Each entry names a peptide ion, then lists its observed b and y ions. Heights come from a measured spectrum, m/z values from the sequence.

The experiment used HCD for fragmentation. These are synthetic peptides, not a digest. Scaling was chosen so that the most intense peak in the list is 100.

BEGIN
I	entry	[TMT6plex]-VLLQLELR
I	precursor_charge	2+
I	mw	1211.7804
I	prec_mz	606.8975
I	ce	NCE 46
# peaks
175.119 ... 100 <y1> | 288.203 ... 93 <y2> | 329.239 ... 73 <b1> | 417.246 ... 5 <y3> | 442.323 ... 87 <b2> | 530.330 ... 7 <y4> | 555.407 ... 66 <b3> | 658.388 ... 6 <y5> | 683.465 ... 56 <b4> | 771.472 ... 8 <y6> |
796.549 ... 9 <b5> | 884.556 ... 13 <y7> | 925.592 ... 4 <b6>
END

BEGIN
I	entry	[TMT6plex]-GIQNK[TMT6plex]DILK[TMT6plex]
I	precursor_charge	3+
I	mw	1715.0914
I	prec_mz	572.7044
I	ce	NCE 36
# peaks
287.192 ... 11 <b1> | 376.276 ... 63 <y1> | 400.276 ... 13 <b2> | 489.360 ... 32 <y2> | 500.321 ... 5 <b5++> | 528.334 ... 11 <b3> | 537.868 ... 8 <y5++> | 557.835 ... 100 <b6++> | 594.889 ... 8 <y6++> | 602.444 ... 42 <y3> |
614.377 ... 24 <b7++> | 642.377 ... 8 <b4> | 658.919 ... 16 <y7++> | 670.919 ... 16 <b8++> | 715.461 ... 8 <y8++> | 717.471 ... 13 <y4>
END

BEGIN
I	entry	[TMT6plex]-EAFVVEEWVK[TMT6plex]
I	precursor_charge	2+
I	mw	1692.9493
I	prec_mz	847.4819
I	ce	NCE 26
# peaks
359.213 ... 54 <b1> | 376.276 ... 100 <y1> | 430.250 ... 48 <b2> | 475.344 ... 39 <y2> | 577.318 ... 67 <b3> | 661.423 ... 58 <y3> | 676.387 ... 88 <b4> | 775.455 ... 61 <b5> | 790.466 ... 43 <y4> | 904.498 ... 48 <b6> |
919.509 ... 61 <y5> | 1018.577 ... 83 <y6> | 1033.540 ... 67 <b7> | 1117.646 ... 46 <y7> | 1219.620 ... 35 <b8> | 1264.714 ... 37 <y8> | 1318.688 ... 42 <b9> | 1335.751 ... 36 <y9>
END